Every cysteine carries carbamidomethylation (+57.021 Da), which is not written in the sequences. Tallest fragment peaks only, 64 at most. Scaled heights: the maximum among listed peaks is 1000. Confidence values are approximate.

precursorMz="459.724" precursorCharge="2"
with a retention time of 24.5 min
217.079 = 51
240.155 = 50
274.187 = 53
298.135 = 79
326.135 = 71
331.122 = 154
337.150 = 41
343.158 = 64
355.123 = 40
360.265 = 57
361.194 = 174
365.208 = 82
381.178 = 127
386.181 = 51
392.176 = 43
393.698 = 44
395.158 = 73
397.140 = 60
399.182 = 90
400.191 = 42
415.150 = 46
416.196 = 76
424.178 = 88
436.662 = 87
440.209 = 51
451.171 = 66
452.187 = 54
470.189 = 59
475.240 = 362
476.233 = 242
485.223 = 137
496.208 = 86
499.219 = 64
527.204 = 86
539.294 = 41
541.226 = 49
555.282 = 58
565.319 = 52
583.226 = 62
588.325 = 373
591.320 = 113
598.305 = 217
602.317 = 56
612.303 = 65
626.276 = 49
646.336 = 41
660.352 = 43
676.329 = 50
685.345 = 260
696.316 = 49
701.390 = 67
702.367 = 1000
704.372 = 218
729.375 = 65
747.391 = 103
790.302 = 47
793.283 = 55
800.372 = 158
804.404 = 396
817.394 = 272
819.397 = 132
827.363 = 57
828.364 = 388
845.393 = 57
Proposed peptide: TDNINWR (high)
Elemental formula: C39H59N13O13; Calculated mass: 917.4355 Da; Bonds covered: 5 of 6; Cleavage: one end was not made by the enzyme
Fragment ions: b_2 (217.079) | b_3 (331.122) | internal DNI (343.158) | y_2 (361.194) | y_6-18^2 (400.191) | y_3 (475.240) | b_5-17 (541.226) | y_4 (588.325) | y_5-17 (685.345) | y_5 (702.367) | y_6-17 (800.372) | y_6 (817.394)

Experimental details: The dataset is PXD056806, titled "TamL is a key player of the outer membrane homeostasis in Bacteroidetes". Organism of origin: Flavobacterium johnsoniae. The sample: medium: CYE medium. Enzymatic digestion was performed using trypsin. Spectrometer: timsTOF Pro.